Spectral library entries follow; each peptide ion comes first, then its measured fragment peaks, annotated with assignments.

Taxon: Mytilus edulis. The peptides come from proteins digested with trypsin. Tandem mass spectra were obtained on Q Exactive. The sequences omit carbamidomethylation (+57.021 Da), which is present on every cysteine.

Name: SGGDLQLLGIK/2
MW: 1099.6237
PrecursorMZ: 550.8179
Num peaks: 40
84.045 126 Q-NH3 immonium
84.081 280 K-NH3 immonium
86.097 999 L/I immonium
87.055 37
101.071 113 Q immonium
102.055 93
110.071 231
117.066 102 a2
120.081 506
129.102 307 y1-H2O
130.086 189 y1-NH3
136.075 222
141.102 40
143.117 82
145.060 157 b2
147.113 242 y1
159.091 87
167.055 126
173.128 107
175.118 105
183.149 190
197.128 40
199.180 78
201.123 122
202.082 96 b3
211.144 116
225.044 156
239.094 401
242.148 88
299.061 113
317.108 95 b4
317.216 156 y3
430.302 95 y4
436.223 41
543.386 111 y5
648.377 47
671.443 85 y6
761.455 108
784.522 98 y7
874.538 84
Certainty: very high